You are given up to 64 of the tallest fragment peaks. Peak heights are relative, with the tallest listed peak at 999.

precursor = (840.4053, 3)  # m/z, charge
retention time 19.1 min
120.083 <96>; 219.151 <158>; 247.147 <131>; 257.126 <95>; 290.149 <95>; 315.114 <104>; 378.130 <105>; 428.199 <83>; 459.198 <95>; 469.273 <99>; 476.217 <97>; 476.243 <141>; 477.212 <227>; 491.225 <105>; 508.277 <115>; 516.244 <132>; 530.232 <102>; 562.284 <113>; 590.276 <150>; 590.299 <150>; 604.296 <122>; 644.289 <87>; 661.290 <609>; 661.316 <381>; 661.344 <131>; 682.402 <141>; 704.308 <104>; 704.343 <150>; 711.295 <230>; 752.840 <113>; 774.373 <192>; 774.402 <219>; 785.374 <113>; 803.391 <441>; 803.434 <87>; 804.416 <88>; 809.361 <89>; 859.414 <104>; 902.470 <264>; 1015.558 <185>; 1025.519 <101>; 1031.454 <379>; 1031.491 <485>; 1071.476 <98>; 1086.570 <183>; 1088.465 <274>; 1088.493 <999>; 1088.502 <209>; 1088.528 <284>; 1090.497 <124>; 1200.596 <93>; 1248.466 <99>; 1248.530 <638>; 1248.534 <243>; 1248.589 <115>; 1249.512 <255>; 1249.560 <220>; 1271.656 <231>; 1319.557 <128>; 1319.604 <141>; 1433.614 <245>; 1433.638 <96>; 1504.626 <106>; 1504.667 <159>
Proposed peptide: VFDDIGGVVLANAC[Carbamidomethyl]GPC[Carbamidomethyl]IGQWDR 0.99
Theoretical neutral mass: 2518.1733 Da
Mass error: +8.2 ppm
Explained intensity: 51%
Bonds covered: 14 of 22
Neutral mass: 2518.194 Da
Order not fixed by the main ion series: V1-F2, D3-I5, G6-V8, P16-C17, G19-Q20, D22-R23
Peak assignments: 290.149 is y2 +DR; 476.217 is y3 +W; 661.316 is y5 +GQ; 774.402 is y6 +I; 1031.491 is y8 +PC[Carbamidomethyl]; 516.244 is y8^2; 1088.493 is y9 +G; 1248.530 is y10 +C[Carbamidomethyl]; 1319.557 is y11 +A; 1433.614 is y12 +N; 1504.626 is y13 +A; 809.361 is y14^2 +L; 247.147 is b2 +VF; 590.276 is b5 +DDI; 803.391 is b8 +GGV; 902.470 is b9 +V; 1015.558 is b10 +L; 1086.570 is b11 +A; 1271.656 is b13 +NA; 459.198 is y3-17; 644.289 is y5-17; 1071.476 is y9-17; 785.374 is b8-18; 219.151 is a2; 257.126 is internal ANA; 315.114 is internal C[Carbamidomethyl]GP; 378.130 is internal FDD; 428.199 is internal GPC[Carbamidomethyl]I; 120.083 is F immonium

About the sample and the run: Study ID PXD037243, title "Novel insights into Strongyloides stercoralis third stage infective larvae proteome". The analysed material came from Strongyloides stercoralis. The study characterises the proteome of Strongyloides stercoralis infective third-stage larvae (iL3) cultured from the stool of an infected person. Identified proteins were annotated by GO and InterPro terms and screened for low homology and predicted B-cell epitopes to propose serodiagnostic candidates. There is no comparison between conditions. Recorded for this sample: material: infective third-stage larvae (iL3); time: 3 days agar plate culture; extract: RapiGest SF in TEAB lysate, tryptic digest. Protease: trypsin. Data were collected on TripleTOF 5600.